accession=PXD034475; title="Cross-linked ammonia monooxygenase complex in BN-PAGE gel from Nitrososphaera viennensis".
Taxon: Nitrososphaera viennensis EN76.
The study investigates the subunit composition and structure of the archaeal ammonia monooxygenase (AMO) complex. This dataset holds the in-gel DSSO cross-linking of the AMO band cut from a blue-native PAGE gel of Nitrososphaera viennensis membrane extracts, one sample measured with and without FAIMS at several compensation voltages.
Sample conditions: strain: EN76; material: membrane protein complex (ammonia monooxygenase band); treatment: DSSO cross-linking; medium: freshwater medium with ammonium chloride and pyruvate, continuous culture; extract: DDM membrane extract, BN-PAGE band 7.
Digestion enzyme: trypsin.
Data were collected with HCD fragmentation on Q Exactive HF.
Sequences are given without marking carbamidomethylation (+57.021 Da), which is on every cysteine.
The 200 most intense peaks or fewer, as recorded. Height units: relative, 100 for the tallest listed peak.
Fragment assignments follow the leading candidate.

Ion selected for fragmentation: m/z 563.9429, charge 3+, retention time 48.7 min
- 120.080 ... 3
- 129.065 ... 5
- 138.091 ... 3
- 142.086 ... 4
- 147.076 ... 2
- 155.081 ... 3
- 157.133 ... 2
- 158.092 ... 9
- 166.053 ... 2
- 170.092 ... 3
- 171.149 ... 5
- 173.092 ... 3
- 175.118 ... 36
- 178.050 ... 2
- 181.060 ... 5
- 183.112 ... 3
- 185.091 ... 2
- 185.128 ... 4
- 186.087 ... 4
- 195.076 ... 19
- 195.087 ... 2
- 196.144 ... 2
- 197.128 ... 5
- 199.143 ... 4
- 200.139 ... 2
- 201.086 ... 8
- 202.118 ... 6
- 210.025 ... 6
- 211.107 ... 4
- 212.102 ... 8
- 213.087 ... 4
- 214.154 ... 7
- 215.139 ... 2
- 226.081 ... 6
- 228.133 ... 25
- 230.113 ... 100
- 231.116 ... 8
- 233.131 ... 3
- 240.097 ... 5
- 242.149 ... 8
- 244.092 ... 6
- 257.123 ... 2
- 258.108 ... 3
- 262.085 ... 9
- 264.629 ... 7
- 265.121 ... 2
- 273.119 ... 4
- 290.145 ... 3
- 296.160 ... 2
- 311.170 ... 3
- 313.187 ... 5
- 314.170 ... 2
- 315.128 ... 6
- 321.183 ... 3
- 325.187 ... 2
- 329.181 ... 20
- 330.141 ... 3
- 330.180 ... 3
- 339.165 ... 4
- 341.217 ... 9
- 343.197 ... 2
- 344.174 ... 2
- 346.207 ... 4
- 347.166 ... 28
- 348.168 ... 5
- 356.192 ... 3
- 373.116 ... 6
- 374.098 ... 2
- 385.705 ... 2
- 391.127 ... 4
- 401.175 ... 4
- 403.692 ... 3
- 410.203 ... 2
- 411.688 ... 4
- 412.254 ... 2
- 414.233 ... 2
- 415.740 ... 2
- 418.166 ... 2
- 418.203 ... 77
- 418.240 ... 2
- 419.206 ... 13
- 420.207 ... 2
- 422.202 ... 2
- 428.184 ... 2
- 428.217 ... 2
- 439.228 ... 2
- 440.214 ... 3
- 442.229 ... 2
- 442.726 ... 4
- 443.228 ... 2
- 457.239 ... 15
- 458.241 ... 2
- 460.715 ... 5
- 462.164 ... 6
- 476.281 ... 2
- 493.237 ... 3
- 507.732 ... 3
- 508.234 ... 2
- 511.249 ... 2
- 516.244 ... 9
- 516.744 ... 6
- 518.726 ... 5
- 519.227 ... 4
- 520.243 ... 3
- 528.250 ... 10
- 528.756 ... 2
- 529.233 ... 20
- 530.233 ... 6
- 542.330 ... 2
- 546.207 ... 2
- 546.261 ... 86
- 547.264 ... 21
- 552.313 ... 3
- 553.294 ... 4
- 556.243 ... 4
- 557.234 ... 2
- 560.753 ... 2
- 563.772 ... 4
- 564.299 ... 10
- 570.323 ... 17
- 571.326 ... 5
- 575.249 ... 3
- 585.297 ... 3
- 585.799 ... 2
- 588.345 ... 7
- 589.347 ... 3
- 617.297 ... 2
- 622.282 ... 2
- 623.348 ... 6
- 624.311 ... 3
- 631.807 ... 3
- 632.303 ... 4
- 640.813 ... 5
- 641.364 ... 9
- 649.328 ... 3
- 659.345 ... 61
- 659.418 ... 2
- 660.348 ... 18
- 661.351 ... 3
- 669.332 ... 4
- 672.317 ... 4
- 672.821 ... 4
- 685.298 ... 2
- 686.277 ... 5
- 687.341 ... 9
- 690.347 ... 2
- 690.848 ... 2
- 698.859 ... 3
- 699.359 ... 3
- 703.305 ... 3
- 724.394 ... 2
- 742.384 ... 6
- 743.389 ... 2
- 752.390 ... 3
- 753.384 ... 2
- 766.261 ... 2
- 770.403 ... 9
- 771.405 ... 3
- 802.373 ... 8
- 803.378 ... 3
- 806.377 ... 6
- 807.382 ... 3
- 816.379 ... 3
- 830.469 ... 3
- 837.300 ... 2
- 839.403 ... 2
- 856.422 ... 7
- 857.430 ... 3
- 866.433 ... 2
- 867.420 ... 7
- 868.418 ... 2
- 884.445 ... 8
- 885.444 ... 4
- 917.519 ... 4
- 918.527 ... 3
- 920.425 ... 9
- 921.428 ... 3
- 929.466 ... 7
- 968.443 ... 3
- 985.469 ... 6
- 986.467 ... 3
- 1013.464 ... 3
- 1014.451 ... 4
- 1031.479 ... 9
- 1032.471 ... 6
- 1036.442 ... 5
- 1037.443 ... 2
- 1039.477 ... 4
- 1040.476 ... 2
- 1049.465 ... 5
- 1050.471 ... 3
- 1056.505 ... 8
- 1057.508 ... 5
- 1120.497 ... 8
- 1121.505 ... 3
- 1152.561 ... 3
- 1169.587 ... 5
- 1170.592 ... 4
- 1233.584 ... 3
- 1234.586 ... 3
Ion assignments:
AG internal 129.065
LA-CO internal 157.133
y1-NH3 158.092
AE-CO internal 173.092
y1 175.118
LA internal 185.128
QV-CO internal 200.139
AE internal 201.086
a2 202.118
b2-H2O 212.102
b2-NH3 213.087
QL-CO internal 214.154
EN-H2O internal 226.081
QV internal 228.133
b2 230.113
b2 isotope 231.116
QL internal 242.149
EN internal 244.092
QAG internal 257.123
NM[Oxidation] internal 262.085
y5-H2O++ 264.629
y5-NH3++ 265.121
y2-NH3 273.119
y2 290.145
LAE-H2O internal 296.160
b3-H2O 311.170
QLA internal 313.187
LAE internal 314.170
AEN internal 315.128
b3 329.181
y3-NH3 330.141
y6++ 330.180
VQL internal 341.217
y3 347.166
y3 isotope 348.168
QVQ internal 356.192
ENM[Oxidation]-H2O internal 373.116
ENM[Oxidation] internal 391.127
y4-NH3 401.175
y7++ 403.692
VQLA internal 412.254
y4 418.203
y4 isotope 419.206
y4 2nd isotope 420.207
b4-H2O 439.228
b4-NH3 440.214
QLAE internal 442.229
b4 457.239
b4 isotope 458.241
y8++ 460.715
AENM[Oxidation] internal 462.164
y5-H2O 528.250
y10-CH4SO++ 528.756
y5-NH3 529.233
y5-NH3 isotope 530.233
a5 542.330
y5 546.261
y5 isotope 547.264
b5-H2O 552.313
b5-NH3 553.294
y10++ 560.753
b5 570.323
b5 isotope 571.326
y11-CH4SO++ 585.297
y11-CH4SO++ isotope 585.799
y11++ 617.297
b6-H2O 623.348
b6 641.364
y6 659.345
y6 isotope 660.348
y6 2nd isotope 661.351
y12-H2O++ 672.317
y12-H2O++ isotope 672.821
y7-CH4SO 742.384
y7-CH4SO isotope 743.389
b7-H2O 752.390
b7 770.403
b7 isotope 771.405
y7 806.377
y7 isotope 807.382
y8-CH4SO 856.422
y8-CH4SO isotope 857.430
b8-H2O 866.433
b8-NH3 867.420
b8-NH3 isotope 868.418
b8 884.445
b8 isotope 885.444
y8 920.425
y8 isotope 921.428
y9-CH4SO 985.469
y9-CH4SO isotope 986.467
b9-H2O 1013.464
b9-NH3 1014.451
b9 1031.479
y9 1049.465
y9 isotope 1050.471
y10-CH4SO 1056.505
y10-CH4SO isotope 1057.508
y10 1120.497
y10 isotope 1121.505
y11-CH4SO 1169.587
y11-CH4SO isotope 1170.592
y11 1233.584
y11 isotope 1234.586
Peptide: TQVQLAENM[Oxidation]LQAGDR
Estimated probability: 99%
PTMs: oxidation on M9; Monoisotopic mass: 1688.8152 Da; Precursor mass error: -4.9 ppm; Matched intensity: 74%; Source protein: Putative iron/lead transporter (NVIE_013460, A0A060HJ83); Species: Nitrososphaera viennensis; Observed mass: 1688.807 Da; Order taken from the database: T1-Q2